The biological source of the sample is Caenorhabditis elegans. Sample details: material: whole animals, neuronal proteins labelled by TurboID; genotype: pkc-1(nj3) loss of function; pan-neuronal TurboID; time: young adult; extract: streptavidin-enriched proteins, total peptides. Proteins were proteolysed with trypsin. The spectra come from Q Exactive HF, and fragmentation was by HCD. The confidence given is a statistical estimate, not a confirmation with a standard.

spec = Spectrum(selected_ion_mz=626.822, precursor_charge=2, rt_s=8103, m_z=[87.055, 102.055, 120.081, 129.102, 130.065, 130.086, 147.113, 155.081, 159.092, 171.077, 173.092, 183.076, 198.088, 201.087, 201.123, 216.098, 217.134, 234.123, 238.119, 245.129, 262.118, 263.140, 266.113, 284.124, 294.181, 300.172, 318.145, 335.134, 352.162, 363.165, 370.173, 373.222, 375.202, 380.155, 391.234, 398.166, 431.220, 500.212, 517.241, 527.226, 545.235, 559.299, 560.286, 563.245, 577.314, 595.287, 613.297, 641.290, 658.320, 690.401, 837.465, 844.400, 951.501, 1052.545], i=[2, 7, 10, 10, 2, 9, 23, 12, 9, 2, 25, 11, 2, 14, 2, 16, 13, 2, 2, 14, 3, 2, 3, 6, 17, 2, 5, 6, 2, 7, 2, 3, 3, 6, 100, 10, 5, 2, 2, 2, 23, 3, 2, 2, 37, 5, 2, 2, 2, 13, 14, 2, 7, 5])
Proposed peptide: EATNFLWPFK (99%)
Modified residues: none
Chemical formula: C62H85N13O15
Intensity explained: 87%
Bond coverage: 8 of 9
Taxon: Caenorhabditis elegans
Observed mass: 1251.629 Da
Peak assignments:
87.055 immonium N
102.055 a1
120.081 immonium F
129.102 y1-H2O
130.086 y1-NH3
147.113 y1
159.092 immonium W
173.092 a2
183.076 b2-H2O
198.088 int. TN-H2O
201.087 b2
216.098 int. TN
217.134 int. PF-CO
234.123 int. NF-CO
245.129 int. PF
262.118 int. NF
284.124 b3-H2O
294.181 y2
300.172 int. LW
363.165 int. TNF
373.222 y3-H2O
375.202 int. NFL
391.234 y3
398.166 b4-H2O
545.235 b5-H2O
559.299 y4-H2O
560.286 y4-NH3
563.245 b5
577.314 y4
658.320 b6-H2O
690.401 y5
837.465 y6
844.400 b7-H2O
951.501 y7
1052.545 y8